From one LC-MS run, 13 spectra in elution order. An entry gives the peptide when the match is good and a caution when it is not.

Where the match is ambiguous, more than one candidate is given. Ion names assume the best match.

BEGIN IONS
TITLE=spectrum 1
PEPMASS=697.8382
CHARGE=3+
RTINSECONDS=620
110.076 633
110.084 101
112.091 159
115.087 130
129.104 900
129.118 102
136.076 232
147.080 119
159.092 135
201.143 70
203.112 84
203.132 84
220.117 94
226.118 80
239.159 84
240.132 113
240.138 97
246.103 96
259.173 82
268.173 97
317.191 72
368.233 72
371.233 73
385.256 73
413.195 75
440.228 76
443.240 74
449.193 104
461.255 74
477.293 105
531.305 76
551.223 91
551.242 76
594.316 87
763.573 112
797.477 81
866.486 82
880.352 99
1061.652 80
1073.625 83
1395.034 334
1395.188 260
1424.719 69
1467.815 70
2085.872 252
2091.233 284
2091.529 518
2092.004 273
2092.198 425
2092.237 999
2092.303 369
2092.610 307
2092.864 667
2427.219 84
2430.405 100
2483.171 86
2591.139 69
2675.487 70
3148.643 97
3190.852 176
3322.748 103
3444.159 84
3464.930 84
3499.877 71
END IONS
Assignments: b2^2 +KK (129.104)
Matches: {"KKGLRIKGKRRRKKLIL": 0.45, "another sequence or form": 0.55}

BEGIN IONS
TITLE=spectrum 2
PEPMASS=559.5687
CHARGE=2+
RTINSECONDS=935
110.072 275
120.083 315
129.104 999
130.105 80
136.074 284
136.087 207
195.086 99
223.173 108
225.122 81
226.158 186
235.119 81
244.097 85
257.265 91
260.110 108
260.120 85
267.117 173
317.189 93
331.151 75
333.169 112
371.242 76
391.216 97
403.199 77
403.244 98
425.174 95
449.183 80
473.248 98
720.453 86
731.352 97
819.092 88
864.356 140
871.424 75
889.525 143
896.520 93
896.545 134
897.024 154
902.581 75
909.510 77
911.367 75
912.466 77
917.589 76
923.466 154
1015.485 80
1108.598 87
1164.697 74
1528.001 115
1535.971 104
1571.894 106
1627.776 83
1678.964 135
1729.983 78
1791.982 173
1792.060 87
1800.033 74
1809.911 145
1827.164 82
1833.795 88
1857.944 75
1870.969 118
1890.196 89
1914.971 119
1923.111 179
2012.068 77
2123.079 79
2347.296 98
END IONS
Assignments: nothing assigned
Matches: not identified

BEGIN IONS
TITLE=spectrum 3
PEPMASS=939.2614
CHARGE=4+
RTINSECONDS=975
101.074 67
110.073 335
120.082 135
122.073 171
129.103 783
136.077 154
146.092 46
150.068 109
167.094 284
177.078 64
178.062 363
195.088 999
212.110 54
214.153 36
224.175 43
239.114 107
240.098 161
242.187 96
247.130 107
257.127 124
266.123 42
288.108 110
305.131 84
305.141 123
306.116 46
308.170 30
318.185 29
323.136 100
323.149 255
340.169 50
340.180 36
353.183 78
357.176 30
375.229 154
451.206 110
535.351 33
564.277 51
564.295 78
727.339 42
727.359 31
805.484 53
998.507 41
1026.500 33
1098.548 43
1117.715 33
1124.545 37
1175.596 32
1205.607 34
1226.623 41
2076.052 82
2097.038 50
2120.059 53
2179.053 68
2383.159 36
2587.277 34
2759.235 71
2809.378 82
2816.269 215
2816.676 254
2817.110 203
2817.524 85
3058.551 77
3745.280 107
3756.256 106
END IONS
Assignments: nothing assigned
Matches: unknown

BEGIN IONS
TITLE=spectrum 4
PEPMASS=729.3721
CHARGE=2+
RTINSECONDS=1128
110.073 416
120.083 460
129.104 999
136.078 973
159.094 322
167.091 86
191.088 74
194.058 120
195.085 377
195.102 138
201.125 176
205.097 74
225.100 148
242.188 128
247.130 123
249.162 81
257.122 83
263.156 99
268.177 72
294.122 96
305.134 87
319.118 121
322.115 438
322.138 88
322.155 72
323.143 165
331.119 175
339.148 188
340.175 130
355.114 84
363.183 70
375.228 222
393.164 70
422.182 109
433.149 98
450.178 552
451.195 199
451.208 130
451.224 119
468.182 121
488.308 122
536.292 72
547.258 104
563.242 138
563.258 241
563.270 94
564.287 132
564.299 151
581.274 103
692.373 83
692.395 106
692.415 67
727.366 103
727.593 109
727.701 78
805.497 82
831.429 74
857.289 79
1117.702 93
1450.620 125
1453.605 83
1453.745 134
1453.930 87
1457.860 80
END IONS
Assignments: y4 (393.164) | y5 +G (450.178) | y6 +L (563.270)
Matches: {"KEEPPNSLLGETSG": 0.50, "another sequence or form": 0.50}

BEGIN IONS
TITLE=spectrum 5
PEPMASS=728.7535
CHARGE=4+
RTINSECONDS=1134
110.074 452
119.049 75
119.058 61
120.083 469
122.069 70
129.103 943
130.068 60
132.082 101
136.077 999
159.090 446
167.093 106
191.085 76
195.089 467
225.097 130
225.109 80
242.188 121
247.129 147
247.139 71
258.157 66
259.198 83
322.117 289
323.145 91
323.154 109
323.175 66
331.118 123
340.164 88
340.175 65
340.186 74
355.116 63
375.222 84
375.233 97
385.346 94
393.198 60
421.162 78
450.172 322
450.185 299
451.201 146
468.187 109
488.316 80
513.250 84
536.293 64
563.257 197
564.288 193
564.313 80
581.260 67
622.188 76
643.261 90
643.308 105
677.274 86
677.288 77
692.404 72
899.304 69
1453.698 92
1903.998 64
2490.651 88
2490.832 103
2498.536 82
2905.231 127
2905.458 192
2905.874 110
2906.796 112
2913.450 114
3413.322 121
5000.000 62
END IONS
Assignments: nothing assigned
Matches: unassigned

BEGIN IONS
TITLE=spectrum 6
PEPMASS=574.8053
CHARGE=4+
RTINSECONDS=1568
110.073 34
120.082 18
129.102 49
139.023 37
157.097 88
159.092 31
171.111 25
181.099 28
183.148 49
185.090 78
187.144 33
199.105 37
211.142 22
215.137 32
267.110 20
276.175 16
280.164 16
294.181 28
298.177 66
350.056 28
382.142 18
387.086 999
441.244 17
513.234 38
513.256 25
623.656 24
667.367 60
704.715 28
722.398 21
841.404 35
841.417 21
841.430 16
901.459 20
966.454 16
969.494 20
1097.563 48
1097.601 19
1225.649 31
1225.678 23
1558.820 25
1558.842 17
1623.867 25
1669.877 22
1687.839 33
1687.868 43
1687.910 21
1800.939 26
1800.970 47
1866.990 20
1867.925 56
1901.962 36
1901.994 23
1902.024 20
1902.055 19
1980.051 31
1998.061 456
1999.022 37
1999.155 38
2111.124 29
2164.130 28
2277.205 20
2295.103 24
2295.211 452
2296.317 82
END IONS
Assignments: y4 (513.234) | y8 (841.404) | y9 +K (969.494) | y11 +GA (1097.563) | y12 +K (1225.649) | y14 +WF (1558.820) | y15 +E (1687.839) | y16 +I (1800.939) | y17 +T (1901.962) | y18 +P (1999.022) | y19^3 +L (704.715) | b2 +SP (185.090) | b3 +L (298.177) | b3-H2O (280.164) | a2 (157.097) | imm. H (110.073) | imm. F (120.082) | imm. W (159.092)
Matches: {"SPLPTIEWFKGAKGSALHEDI": 0.99}
Elemental formula: C106H162N26O31 | Backbone bonds with an ion: 11 of 20 | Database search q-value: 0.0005

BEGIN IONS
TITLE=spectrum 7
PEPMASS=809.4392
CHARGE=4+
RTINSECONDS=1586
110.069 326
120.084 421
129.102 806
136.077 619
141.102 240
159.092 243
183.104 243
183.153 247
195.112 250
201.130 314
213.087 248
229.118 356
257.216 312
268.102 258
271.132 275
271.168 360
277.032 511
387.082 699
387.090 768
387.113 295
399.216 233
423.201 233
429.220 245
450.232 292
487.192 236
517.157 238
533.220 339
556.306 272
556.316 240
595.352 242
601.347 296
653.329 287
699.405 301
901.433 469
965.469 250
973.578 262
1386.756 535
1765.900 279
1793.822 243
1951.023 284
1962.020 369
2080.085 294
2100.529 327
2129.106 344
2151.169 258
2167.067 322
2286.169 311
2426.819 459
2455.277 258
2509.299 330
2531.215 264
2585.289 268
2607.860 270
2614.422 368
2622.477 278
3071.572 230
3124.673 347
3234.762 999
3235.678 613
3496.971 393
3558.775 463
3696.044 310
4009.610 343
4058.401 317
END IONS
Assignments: nothing assigned
Matches: no reliable match

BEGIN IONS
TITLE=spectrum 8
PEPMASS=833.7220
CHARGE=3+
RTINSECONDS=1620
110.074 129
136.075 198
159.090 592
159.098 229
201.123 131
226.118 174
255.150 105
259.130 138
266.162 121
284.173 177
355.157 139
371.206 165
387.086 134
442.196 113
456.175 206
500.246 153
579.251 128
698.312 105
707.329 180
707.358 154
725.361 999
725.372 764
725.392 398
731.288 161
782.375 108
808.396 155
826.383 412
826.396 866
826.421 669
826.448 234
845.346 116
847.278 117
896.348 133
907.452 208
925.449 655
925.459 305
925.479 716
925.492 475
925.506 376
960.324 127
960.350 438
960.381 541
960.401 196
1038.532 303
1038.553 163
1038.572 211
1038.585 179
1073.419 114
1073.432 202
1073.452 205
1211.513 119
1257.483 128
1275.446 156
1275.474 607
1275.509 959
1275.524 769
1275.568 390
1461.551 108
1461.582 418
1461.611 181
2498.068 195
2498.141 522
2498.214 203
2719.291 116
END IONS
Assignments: y2 +HK (284.173) | y3 +S (371.206) | y4 +E (500.246) | y6 +PQ (725.361) | y7 +T (826.396) | y8 +V (925.479) | y9 +L (1038.553) | b6 (698.312) | b7 +M[Oxidation] (845.346) | b8 +D (960.350) | b9 +L (1073.452) | b11 +SD (1275.509) | b12 +W (1461.582) | y2-H2O (266.162) | y6-H2O (707.358) | y7-H2O (808.396) | y8-H2O (907.452) | b11-CH4SO (1211.513) | b11-H2O (1257.483) | int(PQES) (442.196) | int(PDQD) (456.175) | int(PQESH) (579.251) | imm. H (110.074) | imm. W (159.090)
Matches: {"LPDQDEM[Oxidation]DLSDWLVTPQESHK": 0.98}
Elemental formula: C107H163N27O40S | Backbone bonds with an ion: 12 of 20 | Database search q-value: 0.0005

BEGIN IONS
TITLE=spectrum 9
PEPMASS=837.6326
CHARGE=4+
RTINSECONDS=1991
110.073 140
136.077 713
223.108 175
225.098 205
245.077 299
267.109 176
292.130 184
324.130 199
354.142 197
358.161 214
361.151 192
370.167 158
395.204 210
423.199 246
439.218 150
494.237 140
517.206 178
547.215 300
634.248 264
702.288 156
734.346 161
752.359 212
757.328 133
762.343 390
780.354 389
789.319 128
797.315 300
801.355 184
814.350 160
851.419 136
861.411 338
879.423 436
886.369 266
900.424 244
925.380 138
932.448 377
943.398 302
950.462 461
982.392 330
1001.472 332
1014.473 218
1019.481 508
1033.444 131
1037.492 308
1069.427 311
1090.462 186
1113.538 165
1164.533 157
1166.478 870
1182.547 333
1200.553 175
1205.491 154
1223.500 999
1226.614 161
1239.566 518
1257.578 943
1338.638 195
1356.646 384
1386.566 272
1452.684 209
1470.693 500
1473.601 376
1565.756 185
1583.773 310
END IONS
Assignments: y13^2 (932.448) | b2 +ED (245.077) | b8-NH3 (1033.444) | imm. Y (136.077)
Matches: {"EDGKWRDYDRYYERNELYREKYDW": 0.60, "another sequence or form": 0.40}

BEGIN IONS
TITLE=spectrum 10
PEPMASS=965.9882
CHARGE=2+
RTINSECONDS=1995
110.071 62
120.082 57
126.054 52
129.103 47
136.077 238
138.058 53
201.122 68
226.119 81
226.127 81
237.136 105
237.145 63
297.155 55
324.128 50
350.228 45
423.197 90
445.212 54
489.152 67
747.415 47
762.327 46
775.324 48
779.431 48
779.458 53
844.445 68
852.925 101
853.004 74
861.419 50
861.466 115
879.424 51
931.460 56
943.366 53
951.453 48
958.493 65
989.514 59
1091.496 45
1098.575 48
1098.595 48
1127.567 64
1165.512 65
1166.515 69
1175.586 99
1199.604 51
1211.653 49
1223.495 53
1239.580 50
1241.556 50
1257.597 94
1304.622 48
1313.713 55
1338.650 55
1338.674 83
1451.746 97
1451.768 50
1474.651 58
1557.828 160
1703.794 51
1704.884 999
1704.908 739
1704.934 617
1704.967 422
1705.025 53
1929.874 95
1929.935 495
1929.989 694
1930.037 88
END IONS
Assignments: y7 (747.415) | y9 +GG (861.466) | y10 +Q (989.514) | y11 +W (1175.586) | y12 +Y (1338.650) | y13 +L (1451.746) | y15 +PR (1704.908) | y9-NH3 (844.445) | b10-H2O (1166.515) | int(GPA) (226.119) | imm. F (120.082) | imm. Y (136.077)
Matches: {"[Gln->pyro-Glu]-QDPRLYWQGGPALGRSF": 0.85, "another sequence or form": 0.15}
Elemental formula: C89H127N25O24 | Backbone bonds with an ion: 7 of 16 | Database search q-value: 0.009

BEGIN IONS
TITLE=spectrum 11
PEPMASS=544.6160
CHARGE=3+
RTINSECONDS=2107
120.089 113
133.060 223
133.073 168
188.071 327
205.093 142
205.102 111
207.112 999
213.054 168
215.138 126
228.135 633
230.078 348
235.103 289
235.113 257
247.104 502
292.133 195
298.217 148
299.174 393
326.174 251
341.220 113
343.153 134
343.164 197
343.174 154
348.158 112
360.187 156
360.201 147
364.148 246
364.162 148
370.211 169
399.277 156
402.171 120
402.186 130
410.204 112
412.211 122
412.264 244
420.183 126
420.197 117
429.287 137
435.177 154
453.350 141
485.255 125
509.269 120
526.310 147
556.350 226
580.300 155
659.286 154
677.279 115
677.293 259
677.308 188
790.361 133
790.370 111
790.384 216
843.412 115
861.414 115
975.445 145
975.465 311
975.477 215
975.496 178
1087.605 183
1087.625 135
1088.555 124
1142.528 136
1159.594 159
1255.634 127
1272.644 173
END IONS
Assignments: y1 +N (133.060) | y2 +N (247.104) | y3 +L (360.187) | b3 +SFE (364.148) | b7 (677.293) | b8 +L (790.370) | b9 +A (861.414) | b10 +N (975.445) | b11 +I (1088.555) | b12 +A (1159.594) | b13 +I (1272.644) | y2-NH3 (230.078) | y3-NH3 (343.164) | b7-H2O (659.286) | b9-H2O (843.412) | b12-NH3 (1142.528) | b13-NH3 (1255.634) | a2 (207.112) | int(GGL) (228.135) | int(ILN) (341.220)
Matches: {"SFEAQGGLANIAILNN": 0.99}
Elemental formula: C71H114N20O24 | Backbone bonds with an ion: 10 of 15 | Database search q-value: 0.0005

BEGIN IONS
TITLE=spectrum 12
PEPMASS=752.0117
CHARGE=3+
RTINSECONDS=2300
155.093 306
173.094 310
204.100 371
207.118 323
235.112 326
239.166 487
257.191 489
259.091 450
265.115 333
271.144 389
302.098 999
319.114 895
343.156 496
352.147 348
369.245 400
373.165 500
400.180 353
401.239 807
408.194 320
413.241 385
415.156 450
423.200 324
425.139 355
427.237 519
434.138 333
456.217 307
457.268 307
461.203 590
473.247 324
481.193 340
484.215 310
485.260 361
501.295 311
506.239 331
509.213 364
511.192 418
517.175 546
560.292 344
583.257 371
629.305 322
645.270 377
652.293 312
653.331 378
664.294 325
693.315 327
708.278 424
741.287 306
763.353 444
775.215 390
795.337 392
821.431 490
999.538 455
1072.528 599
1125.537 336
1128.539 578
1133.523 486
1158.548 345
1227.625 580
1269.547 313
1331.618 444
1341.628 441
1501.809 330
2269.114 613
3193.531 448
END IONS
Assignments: nothing assigned
Matches: no reliable match

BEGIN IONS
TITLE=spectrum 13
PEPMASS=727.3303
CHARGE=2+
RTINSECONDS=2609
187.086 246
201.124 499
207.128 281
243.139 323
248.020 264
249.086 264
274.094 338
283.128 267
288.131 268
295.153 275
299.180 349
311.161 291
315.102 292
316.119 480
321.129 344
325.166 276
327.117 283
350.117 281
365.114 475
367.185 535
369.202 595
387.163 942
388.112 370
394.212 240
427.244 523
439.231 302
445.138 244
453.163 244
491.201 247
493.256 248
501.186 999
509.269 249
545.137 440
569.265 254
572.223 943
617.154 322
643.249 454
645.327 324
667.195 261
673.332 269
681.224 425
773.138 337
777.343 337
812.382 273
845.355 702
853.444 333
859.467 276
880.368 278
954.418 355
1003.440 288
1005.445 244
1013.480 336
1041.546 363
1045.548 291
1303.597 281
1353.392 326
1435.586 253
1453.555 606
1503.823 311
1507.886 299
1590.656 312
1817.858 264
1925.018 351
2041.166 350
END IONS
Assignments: nothing assigned
Matches: none found

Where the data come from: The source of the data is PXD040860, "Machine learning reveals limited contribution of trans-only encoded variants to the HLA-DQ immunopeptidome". The sample was prepared from Homo sapiens. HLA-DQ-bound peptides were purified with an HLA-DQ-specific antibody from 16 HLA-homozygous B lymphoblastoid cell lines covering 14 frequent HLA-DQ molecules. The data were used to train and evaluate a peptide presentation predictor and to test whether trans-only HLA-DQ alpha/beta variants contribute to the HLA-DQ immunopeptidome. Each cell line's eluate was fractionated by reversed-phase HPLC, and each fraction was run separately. Recorded for this sample: run type: fraction series; strain: IHW09090; material: HLA-homozygous B lymphoblastoid cells; medium: RPMI with 15% fetal bovine serum and sodium pyruvate; extract: HLA-DQ-bound peptides (SPVL3 antibody affinity eluate); fraction: RP-HPLC fraction 24. No enzymatic digestion preceded the measurement of these peptides. Instrument: TripleTOF 5600.